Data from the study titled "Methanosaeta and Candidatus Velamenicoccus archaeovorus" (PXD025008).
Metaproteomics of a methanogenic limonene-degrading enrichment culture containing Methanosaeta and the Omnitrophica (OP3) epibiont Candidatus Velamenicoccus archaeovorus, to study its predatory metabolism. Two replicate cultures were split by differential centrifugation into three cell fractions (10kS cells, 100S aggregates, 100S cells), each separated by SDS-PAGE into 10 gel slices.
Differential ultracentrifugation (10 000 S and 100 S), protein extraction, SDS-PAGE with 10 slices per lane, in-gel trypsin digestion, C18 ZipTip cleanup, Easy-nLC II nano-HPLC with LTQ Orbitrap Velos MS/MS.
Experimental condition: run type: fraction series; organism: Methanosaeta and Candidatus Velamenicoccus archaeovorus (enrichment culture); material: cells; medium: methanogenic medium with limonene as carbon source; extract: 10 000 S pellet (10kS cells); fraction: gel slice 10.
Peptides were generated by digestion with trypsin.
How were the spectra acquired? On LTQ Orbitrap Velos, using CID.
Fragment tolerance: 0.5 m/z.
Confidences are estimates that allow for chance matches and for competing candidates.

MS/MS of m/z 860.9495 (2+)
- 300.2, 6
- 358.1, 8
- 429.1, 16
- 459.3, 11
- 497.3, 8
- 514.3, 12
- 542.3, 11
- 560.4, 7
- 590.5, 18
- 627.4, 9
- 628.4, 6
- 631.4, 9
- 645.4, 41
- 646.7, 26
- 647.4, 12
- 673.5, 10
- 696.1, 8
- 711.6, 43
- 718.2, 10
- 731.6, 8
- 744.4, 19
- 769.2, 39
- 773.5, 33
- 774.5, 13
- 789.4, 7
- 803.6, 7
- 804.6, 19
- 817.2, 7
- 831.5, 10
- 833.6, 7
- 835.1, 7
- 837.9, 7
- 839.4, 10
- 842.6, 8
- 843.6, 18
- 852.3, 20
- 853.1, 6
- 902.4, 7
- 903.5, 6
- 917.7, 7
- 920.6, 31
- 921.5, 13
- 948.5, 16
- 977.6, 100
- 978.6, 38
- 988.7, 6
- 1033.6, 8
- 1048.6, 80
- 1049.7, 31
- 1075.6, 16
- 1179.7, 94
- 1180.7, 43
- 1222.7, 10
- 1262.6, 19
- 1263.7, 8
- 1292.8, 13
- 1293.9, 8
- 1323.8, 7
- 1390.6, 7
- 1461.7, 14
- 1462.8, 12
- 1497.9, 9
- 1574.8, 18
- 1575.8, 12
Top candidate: LADEIMAGFKGEGAAIK
Reliability: 0.99
Modifications: none
Chemical formula: C76H125N19O24S
Theoretical neutral mass: 1719.8866 Da
Error: -1.2 ppm
Explained intensity: 78%
Backbone bonds with an ion: 14 of 16
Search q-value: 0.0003
Neutral mass: 1719.884 Da
Residues the ladder does not order: G11-E12, G13-A14
Peak labels: 977.6 -> y10, 1179.7 -> y12, 1048.6 -> y11, 711.6 -> y14²⁺, 1180.7 -> y12 M+1, 645.4 -> y7, 769.2 -> y15²⁺, 978.6 -> y10 M+1, 773.5 -> y8, 920.6 -> y9, 1049.7 -> y11 M+1, 852.3 -> prec-H2O²⁺, 804.6 -> y16²⁺, 744.4 -> b7, 1262.6 -> b12, 1574.8 -> b16, 590.5 -> y12²⁺, 429.1 -> b4, 948.5 -> b9, 1461.7 -> b15, 774.5 -> y8 M+1, 1292.8 -> y13, 921.5 -> y9 M+1, 514.3 -> a5, 1462.8 -> b15 M+1, 1575.8 -> b16 M+1, 459.3 -> y5, 542.3 -> b5, 673.5 -> b6, 627.4 -> y7-H2O, 1263.7 -> b12 M+1, 1293.9 -> y13 M+1, 731.6 -> b15²⁺, 696.1 -> b14²⁺, 902.4 -> y9-H2O, 1390.6 -> b14, 300.2 -> b3